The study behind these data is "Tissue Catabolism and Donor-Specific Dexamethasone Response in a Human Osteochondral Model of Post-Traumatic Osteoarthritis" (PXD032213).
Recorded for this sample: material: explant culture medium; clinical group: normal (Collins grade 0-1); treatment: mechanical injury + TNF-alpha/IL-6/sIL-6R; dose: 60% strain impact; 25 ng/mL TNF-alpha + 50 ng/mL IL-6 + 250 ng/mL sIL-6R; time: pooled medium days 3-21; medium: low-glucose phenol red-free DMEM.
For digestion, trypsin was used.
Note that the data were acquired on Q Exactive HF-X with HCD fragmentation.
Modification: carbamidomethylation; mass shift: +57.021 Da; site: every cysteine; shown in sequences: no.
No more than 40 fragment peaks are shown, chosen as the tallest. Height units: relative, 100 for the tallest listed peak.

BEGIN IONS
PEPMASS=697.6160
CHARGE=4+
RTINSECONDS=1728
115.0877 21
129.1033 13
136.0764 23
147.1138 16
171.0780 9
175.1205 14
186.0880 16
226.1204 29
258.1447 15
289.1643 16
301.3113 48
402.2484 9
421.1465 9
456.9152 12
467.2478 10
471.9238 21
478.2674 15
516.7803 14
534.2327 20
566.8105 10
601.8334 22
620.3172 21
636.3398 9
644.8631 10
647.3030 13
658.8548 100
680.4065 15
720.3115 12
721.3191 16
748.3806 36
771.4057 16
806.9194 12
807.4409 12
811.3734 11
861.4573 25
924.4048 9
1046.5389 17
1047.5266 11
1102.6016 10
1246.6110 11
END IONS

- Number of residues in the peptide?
  25 residues long.

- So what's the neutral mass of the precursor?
  In daltons, 2786.435, from (m/z − 1.00728) × 4.

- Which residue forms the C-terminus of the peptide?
  Residue: arginine (R).

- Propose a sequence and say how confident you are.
  TPSDKPVAHVVANPQAEGQLQW(diox)LNR (confidence 90%)

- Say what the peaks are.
  658.8548 -> b13 2+; 748.3806 -> y5; 226.1204 -> internal PQ; 861.4573 -> y6; 601.8334 -> b12 2+; 620.3172 -> y4; 471.9238 -> b14 3+; 1046.5389 -> y8; 289.1643 -> y2; 186.0880 -> internal AN; 771.4057 -> b15 2+; 258.1447 -> a3; 175.1205 -> y1; 516.7803 -> b10 2+; 806.9194 -> b16 2+; 1246.6110 -> y10; 467.2478 -> b9 2+; 402.2484 -> y3

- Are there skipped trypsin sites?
  None were missed.

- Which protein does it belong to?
  Tumor necrosis factor (TNF, P01375), residues 83 to 107.

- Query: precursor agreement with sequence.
  The calculated m/z equals 697.6098; accordingly, the error equals +8.9 ppm.

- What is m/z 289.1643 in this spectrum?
  mz=289.1643; ion=y2; description=the last 2 residues (NR), charge 1+